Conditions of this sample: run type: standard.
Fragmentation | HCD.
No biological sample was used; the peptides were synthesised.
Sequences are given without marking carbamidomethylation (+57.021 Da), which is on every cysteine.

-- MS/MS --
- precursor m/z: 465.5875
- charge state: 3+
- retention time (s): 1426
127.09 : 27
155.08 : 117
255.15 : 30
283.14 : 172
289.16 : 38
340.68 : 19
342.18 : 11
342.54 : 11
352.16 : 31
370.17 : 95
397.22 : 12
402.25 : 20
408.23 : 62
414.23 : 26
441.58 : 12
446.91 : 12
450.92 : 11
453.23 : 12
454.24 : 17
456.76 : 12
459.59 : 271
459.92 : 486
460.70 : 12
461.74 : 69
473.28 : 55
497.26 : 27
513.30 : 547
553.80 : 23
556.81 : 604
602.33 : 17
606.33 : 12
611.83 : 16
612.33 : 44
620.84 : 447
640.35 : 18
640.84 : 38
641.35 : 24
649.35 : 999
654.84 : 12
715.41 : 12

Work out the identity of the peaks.
a2 = 127.09 | b2 = 155.08 | a3 = 255.15 | b3 = 283.14 | y3 = 289.16 | b7++ = 340.68 | a4 = 342.18 | b4-H2O = 352.16 | b4 = 370.17 | b8++ = 397.22 | y4 = 402.25 | y12+++ = 414.23 | precursor-H2O+++ = 459.59 | precursor-NH3+++ = 459.92 | b9++ = 461.74 | y5 = 473.28 | b10++ = 497.26 | y10++ = 513.30 | b11++ = 553.80 | y11++ = 556.81 | y6 = 602.33 | y12-H2O++ = 611.83 | y12-NH3++ = 612.33 | y12++ = 620.84 | y13-H2O++ = 640.35 | y13-NH3++ = 640.84 | y13++ = 649.35 | y7 = 715.41

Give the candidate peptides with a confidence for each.
PGQSPGRLEALGGR (99%)